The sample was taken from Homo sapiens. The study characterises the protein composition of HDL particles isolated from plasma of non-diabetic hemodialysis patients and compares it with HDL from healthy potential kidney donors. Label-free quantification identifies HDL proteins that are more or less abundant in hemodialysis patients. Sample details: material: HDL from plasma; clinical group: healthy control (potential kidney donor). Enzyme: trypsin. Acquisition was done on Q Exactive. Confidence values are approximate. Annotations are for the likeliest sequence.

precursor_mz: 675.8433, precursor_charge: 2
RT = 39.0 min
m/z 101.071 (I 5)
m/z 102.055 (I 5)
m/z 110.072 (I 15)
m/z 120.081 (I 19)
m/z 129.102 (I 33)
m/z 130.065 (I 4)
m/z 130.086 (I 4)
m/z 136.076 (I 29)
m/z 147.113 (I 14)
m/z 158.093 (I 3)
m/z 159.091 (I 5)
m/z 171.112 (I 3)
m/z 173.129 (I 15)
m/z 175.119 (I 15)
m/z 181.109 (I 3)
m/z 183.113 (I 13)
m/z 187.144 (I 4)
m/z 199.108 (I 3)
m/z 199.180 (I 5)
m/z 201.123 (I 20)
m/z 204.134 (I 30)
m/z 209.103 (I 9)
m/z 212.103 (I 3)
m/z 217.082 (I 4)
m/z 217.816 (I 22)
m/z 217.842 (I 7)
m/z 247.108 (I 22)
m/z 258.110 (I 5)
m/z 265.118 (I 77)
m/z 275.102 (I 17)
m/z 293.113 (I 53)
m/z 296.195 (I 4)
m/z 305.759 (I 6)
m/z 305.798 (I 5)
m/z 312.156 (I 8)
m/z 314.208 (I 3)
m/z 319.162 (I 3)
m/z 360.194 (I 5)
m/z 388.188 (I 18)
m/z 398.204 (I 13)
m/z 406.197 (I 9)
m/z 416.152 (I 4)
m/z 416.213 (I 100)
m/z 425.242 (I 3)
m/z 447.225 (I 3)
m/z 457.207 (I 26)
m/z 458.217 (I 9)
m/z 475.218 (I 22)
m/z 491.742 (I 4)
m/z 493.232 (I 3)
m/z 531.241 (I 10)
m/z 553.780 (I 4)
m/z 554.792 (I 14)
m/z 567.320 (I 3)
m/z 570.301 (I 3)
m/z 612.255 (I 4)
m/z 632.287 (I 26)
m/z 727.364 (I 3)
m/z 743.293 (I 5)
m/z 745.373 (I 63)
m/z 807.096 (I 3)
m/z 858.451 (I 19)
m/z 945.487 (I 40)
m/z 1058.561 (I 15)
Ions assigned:
mz,ion
102.055,a1+
129.102,y1-H2O+
130.086,y1-NH3+
136.076,imm Y
147.113,y1+
173.129,LS-CO internal
183.113,LS-H2O internal
201.123,LS internal
204.134,y2+
217.082,TD internal
265.118,a2+
275.102,b2-H2O+
293.113,b2+
296.195,LSI-H2O internal
314.208,LSI internal
319.162,y3+
388.188,b3-H2O+
398.204,y4-H2O+
406.197,b3+
416.213,y4+
475.218,b4-H2O+
493.232,b4+
531.241,y5+
632.287,y6+
727.364,y7-H2O+
745.373,y7+
858.451,y8+
945.487,y9+
Proposed sequence: EYLSILTDPDGK
Confidence: almost certain, 99%
Close rivals: none found
Formula: C60H95N13O22
Calculated mass: 1349.6715 Da
Error: +0.4 ppm
Share of listed intensity explained: 70%
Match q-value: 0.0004
Protein match: Apolipoprotein B-100 (APOB, P04114)
Residues: 4450-4461
Cleavage: one end was not made by the enzyme
Order not fixed by the main ion series: E1-Y2